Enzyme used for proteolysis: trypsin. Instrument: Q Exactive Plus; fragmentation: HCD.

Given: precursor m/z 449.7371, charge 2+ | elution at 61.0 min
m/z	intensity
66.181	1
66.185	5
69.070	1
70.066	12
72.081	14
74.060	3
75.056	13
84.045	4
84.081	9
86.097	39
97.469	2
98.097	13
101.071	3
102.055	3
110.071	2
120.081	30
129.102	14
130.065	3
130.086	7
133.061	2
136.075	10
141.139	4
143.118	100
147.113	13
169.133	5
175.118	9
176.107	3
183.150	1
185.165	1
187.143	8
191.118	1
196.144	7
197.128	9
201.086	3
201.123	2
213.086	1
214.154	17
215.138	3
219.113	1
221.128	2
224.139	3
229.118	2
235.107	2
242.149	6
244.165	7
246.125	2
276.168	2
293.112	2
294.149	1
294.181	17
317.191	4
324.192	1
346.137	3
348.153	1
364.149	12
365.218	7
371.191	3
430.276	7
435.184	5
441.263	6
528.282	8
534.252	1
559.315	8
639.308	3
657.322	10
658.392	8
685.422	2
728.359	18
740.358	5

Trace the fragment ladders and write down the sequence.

Precursor m/z = 449.7371, charge = 2+, neutral mass = 897.460 Da.

y fragments, read from the C-terminus, starting with one water and one proton (19.018):
y1 147.113: +128.095 = K
y2 294.181: +147.068 = F
y3 365.218: +71.037 = A
y4 528.282: +163.064 = Y
y5 657.322: +129.040 = E
y6 728.359: +71.037 = A
Between the last y ion and the whole peptide (MH+): 170.11 = L/I with the terminal +57.02

b-ion ladder, read starting at the N-terminus, from a single proton (1.007):
b2 242.149: +241.142 = a gap that may be L/I + Q (this step gives no order)
b3 371.191: +129.042 = E
b4 534.252: +163.061 = Y
Difference between MH+ less water and the last b ion: 346.20 = an unassigned stretch

This spectrum was matched to [Carbamidomethyl]-IAEYAFK, which has a computed mass of 897.460 Da. These steps cannot tell L from I.

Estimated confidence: good, 90%
What each peak is:
  147.113 y1
  294.181 y2
  365.218 y3
  528.282 y4
  657.322 y5
  728.359 y6
  242.149 b2
  371.191 b3
  534.252 b4
  129.102 y1-18
  130.086 y1-17
  276.168 y2-18
  639.308 y5-18
  224.139 b2-18
  143.118 a1
  214.154 a2
  191.118 internal AF-28
  201.086 internal AE
  219.113 internal AF
  235.107 internal YA
  293.112 internal EY
  346.137 internal AEY-18
  364.149 internal AEY
  435.184 internal AEYA
  84.045 imm E-18
  84.081 imm K-17
  86.097 imm L/I
  102.055 imm E
  120.081 imm F
  136.075 imm Y